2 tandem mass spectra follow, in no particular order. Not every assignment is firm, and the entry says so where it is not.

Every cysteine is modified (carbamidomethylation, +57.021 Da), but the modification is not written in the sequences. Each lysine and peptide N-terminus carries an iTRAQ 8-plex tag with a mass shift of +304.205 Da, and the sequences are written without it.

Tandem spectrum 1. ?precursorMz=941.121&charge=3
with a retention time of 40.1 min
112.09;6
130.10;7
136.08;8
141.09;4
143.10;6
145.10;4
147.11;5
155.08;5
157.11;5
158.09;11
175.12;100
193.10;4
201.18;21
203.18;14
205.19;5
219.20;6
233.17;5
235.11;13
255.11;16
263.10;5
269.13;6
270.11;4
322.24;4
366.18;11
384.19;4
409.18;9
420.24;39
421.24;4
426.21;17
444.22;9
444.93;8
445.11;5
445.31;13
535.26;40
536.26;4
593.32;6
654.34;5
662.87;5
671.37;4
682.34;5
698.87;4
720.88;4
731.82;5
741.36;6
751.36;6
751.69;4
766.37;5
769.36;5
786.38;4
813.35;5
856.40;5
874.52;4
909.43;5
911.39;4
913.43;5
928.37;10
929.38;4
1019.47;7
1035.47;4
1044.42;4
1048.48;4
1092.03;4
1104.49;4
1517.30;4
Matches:
* YFHHNQLDWDEHSSAGRYVR (0.40)
* something else (0.60)
What each peak is:
ion	m/z
Y immonium	136.08
y1-H2O	157.11
y1-NH3	158.09
y1	175.12
y3(2+)	219.20
b1(2+)	235.11
y3-NH3 or y11-H2O(3+)	420.24
y11(3+)	426.21
b4(2+)	445.31
y4	593.32
y12(2+)	731.82
y17(2+)	1035.47

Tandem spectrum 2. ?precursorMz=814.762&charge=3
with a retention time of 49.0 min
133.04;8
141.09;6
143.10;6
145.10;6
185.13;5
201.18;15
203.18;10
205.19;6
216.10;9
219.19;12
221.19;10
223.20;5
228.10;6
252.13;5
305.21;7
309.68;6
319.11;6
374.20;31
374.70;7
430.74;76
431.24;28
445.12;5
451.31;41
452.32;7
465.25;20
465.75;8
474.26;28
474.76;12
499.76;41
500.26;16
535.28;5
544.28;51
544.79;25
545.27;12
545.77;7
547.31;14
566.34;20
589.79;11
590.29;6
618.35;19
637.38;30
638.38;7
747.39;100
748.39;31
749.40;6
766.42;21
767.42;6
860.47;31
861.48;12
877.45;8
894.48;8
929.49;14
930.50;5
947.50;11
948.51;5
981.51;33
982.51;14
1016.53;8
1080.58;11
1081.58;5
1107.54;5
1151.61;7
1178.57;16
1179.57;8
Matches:
* ELAELVMFM(+15.99)AQTFCK (0.40)
* ELAELVM(+15.99)FMAQTFCK (0.05)
* something else (0.55)
The site of the modification is ambiguous.
What each peak is, taking the likeliest candidate:
ion	m/z
b4(2+)	374.20
y1	451.31
y1 M+1	452.32
b2	547.31
a3	590.29
b3	618.35
b4	747.39
b4 M+1	748.39
b5	860.47
b5 M+1	861.48

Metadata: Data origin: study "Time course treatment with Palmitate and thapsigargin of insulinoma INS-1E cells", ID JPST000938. This one is from Rattus rattus. The protease here was trypsin. Acquisition: HCD on LTQ Orbitrap Velos. Expect fragment mass errors of up to 0.5 m/z.